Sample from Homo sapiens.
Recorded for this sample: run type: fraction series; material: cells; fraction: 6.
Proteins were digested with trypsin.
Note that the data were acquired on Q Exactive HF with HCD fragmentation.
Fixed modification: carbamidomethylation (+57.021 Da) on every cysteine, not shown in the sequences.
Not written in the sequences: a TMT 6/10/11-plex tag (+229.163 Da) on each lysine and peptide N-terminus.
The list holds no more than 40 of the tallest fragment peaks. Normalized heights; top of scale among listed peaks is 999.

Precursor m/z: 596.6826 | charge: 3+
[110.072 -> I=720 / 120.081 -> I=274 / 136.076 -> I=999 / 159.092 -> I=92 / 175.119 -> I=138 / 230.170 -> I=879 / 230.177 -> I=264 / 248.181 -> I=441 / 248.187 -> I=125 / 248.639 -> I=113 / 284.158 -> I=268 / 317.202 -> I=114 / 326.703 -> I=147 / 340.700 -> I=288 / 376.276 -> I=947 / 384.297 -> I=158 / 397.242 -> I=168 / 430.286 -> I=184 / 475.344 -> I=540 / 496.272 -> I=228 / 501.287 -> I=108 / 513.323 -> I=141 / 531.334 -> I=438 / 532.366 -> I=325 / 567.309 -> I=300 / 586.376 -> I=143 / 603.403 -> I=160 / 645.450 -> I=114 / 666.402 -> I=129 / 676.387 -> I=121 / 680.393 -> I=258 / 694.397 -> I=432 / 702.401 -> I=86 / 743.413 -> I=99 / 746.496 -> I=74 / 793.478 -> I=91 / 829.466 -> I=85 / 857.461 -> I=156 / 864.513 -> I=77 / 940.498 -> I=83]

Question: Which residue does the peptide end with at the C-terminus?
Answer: Lysine, symbol K.

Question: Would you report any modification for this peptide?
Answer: None.

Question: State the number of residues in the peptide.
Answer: Length: 11 residues.

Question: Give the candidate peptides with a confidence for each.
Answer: SLTYYTNLQVK, secure

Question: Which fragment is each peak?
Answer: 376.276 = y1, 475.344 = y2, 603.403 = y3, 317.202 = b1, 430.286 = b2, 531.334 = b3, 694.397 = b4, 857.461 = b5, 586.376 = y3-17, 513.323 = b3-18, 676.387 = b4-18, 940.498 = b6-18, 666.402 = a4, 829.466 = a5, 136.076 = immonium Y, 230.170 = whole tag

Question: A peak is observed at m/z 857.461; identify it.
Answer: The peak at m/z 857.461 is assigned to b5, which represents the first 5 residues (SLTYY), charge 1+.